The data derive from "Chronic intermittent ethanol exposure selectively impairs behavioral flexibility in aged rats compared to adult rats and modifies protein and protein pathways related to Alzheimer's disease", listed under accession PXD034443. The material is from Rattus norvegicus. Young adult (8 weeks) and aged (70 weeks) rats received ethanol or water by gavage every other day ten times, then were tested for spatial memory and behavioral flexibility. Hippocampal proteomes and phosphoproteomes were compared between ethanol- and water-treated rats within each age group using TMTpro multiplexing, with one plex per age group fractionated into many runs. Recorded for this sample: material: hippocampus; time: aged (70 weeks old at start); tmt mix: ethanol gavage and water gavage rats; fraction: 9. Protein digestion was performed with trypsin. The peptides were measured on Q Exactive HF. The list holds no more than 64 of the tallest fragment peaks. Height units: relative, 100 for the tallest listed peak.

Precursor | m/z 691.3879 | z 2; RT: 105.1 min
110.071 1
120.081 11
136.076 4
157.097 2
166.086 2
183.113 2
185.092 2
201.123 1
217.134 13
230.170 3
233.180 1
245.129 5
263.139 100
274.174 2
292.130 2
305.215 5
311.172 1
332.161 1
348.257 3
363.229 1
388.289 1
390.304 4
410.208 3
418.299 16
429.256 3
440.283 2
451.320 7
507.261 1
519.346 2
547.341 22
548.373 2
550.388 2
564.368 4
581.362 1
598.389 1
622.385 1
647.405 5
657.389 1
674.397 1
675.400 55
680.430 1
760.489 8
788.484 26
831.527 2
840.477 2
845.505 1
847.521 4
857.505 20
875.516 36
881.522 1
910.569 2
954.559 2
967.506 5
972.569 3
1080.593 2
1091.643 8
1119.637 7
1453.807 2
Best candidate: (+304.21)-LEQISPFPF [tentative]; else (+304.21)-IEQLSPFPF [tentative]
Ions assigned under the best match:
| m/z | ion |
|---|---|
| 166.086 | y1 +F |
| 263.139 | y2 +P |
| 410.208 | y3 +F |
| 507.261 | y4 +P |
| 418.299 | b1 +(+304.21)-L |
| 547.341 | b2 +E |
| 675.400 | b3 +Q |
| 788.484 | b4 +I |
| 875.516 | b5 +S |
| 972.569 | b6 +P |
| 1119.637 | b7 +F |
| 245.129 | y2-H2O |
| 657.389 | b3-H2O |
| 857.505 | b5-H2O |
| 954.559 | b6-H2O |
| 390.304 | a1 |
| 519.346 | a2 |
| 647.405 | a3 |
| 760.489 | a4 |
| 847.521 | a5 |
| 1091.643 | a7 |
| 157.097 | internal-SP-CO |
| 183.113 | internal-IS-H2O |
| 185.092 | internal-SP |
| 201.123 | internal-IS |
| 332.161 | internal-SPF |
| 120.081 | imm F |
| 305.215 | cleaved tag |